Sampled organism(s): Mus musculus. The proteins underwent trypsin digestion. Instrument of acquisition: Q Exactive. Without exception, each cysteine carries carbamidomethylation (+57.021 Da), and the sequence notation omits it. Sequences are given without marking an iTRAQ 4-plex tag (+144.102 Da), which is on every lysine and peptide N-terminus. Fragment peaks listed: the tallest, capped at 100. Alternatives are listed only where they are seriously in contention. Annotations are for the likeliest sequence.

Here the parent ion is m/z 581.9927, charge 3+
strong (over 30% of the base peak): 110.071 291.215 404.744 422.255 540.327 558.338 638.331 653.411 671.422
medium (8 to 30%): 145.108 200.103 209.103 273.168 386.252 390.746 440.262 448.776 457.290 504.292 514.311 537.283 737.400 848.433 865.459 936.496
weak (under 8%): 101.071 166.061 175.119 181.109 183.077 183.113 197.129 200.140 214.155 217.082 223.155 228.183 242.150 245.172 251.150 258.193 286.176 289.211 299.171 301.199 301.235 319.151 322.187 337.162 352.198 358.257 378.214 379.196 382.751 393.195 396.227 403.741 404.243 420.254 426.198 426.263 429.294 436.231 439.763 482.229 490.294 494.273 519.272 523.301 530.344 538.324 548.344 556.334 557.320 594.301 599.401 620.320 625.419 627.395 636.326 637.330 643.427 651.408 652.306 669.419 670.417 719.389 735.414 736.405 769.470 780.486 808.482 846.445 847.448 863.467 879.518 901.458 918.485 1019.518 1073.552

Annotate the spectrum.
101.07 = immonium Q, 110.07 = immonium H, 145.11 = tag ion, 181.11 = int(HA-CO), 200.10 = int(AQ), 209.10 = int(HA), 217.08 = int(TD), 223.16 = int(LH-CO), 245.17 = a1, 251.15 = int(LH), 273.17 = b1, 286.18 = int(IAT), 291.22 = y1, 299.17 = int(AQV), 322.19 = int(LHA), 337.16 = int(HAQ), 352.20 = int(TLH), 358.26 = a2, 386.25 = b2, 396.23 = b6-NH3++, 404.24 = y2-H2O, 404.74 = b6++, 422.26 = y2, 429.29 = a3, 436.23 = int(HAQV), 440.26 = b7++, 457.29 = b3, 504.29 = b8++, 519.27 = y3-H2O, 530.34 = a4, 537.28 = y3, 540.33 = b4-H2O, 558.34 = b4, 620.32 = y4-H2O, 638.33 = y4, 643.43 = a5, 653.41 = b5-H2O, 671.42 = b5, 719.39 = y5-H2O, 736.41 = y12++, 737.40 = y5, 780.49 = a6, 808.48 = b6, 847.45 = y6-H2O, 848.43 = y6-NH3, 865.46 = y6, 879.52 = b7, 918.49 = y7-H2O, 936.50 = y7, 1073.55 = y8

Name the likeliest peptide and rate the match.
{"QIATLHAQVTDMK": "99%"}

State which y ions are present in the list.
y1, y2, y3, y4, y5, y6, y7, y8 and y12.

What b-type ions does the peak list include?
b1, b2, b3, b4, b5, b6, b7 and b8.

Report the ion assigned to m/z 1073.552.
The annotation at m/z 1073.552 is y8, which stands for the last 8 residues (HAQVTDMK), charge 1+.

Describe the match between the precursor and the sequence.
Theory gives m/z 581.9937; the error is then -1.7 ppm.